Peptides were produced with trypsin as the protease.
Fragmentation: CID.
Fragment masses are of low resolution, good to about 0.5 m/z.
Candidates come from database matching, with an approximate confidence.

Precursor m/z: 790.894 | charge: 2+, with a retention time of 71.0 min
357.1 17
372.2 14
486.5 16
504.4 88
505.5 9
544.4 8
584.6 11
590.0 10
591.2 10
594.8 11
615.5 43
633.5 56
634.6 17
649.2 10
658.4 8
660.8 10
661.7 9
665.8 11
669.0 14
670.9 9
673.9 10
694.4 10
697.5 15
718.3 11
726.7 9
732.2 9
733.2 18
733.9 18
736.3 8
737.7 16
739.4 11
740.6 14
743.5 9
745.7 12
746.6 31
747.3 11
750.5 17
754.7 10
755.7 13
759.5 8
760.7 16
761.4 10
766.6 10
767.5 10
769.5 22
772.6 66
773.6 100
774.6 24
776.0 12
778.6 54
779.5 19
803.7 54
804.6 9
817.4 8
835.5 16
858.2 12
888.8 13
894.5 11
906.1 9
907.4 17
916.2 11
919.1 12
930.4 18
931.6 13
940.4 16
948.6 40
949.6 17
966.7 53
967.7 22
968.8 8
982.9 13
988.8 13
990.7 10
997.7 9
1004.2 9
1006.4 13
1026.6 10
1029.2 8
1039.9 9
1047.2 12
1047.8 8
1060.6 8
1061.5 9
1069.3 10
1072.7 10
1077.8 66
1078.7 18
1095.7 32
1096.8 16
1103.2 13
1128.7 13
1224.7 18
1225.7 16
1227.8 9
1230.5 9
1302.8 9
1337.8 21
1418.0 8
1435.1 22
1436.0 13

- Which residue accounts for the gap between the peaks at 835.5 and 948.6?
  Gap: 113.1 | Match: leucine or isoleucine (L/I) | Residue mass: 113.1

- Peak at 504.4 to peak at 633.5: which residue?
  A residue mass of 129.0, that of glutamate (E), matches the observed gap of 129.1.

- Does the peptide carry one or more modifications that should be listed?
  None.

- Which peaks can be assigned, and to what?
  504.4 -> y4, 633.5 -> y5 +E, 746.6 -> y6 +I, 803.7 -> y7 +G, 966.7 -> y8 +Y, 1095.7 -> y9 +E, 1224.7 -> y10 +E, 1337.8 -> y11 +I, 357.1 -> b3 +DQI, 615.5 -> b5 +EE, 778.6 -> b6 +Y, 835.5 -> b7 +G, 948.6 -> b8 +I, 1077.8 -> b9 +E, 817.4 -> b7-H2O, 1060.6 -> b9-NH3, 486.5 -> b4 or y4-H2O, 505.5 -> y4 isotope, 634.6 -> y5 isotope, 779.5 -> b6 isotope, 804.6 -> y7 isotope, 949.6 -> b8 isotope, 967.7 -> y8 isotope, 1078.7 -> b9 isotope, 1096.8 -> y9 isotope, 1225.7 -> y10 isotope

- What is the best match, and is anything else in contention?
  DQIEEYGIEPFIK 0.99

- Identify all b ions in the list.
  b3, b5, b6, b7, b8 and b9.

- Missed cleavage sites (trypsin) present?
  No site was missed.

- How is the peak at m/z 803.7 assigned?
  What appears at m/z 803.7 is y7, namely the last 7 residues (GIEPFIK), charge 1+.

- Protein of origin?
  Isoleucine--tRNA ligase (ileS, A0A1M6B3W7, Butyrivibrio fibrisolvens), residues 106 to 118.